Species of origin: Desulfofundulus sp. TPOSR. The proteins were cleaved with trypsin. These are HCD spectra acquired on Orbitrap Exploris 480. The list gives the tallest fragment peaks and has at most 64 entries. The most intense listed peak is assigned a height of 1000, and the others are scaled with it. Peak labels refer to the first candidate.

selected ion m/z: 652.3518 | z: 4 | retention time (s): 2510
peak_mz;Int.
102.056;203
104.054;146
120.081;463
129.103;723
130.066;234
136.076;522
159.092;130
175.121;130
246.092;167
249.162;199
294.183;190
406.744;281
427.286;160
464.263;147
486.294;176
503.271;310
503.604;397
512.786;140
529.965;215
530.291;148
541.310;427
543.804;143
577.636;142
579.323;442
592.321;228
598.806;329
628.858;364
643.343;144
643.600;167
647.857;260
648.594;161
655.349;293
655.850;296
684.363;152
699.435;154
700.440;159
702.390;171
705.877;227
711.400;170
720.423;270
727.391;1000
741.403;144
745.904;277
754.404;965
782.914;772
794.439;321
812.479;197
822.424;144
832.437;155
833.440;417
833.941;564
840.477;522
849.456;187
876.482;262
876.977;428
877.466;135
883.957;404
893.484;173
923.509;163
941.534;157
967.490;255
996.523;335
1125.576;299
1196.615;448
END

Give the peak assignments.
727.391 [b6] | 754.404 [y13++] | 782.914 [y14++] | 833.941 [y15++ iso1] | 840.477 [b7] | 120.081 [immonium F] | 1196.615 [y10] | 541.310 [b5] | 833.440 [y15++] | 883.957 [y16++] | 503.604 [y13+++ iso1] | 996.523 [y8] | 598.806 [y10++] | 503.271 [y13+++] | 1125.576 [y9] | 655.850 [y11++ iso1] | 655.349 [y11++] | 720.423 [y6] | 647.857 [prec-H2O++++] | 592.321 [y5] | 705.877 [b13++] | 102.056 [immonium E] | 812.479 [a7] | 849.456 [y7] | 923.509 [b8-H2O] | 941.534 [b8] | 832.437 [y7-NH3] | 464.263 [y4] | 741.403 [b14++] | 512.786 [b9-H2O++] | 159.092 [immonium W] | 175.121 [y1]

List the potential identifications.
VLRGDWLTTGPTLAEFEKQFAAR (confident, 99%)

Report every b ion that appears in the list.
b5, b6, b7, b8, b13 and b14.

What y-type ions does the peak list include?
y1, y4, y5, y6, y7, y8, y9, y10, y11, y13, y14, y15 and y16.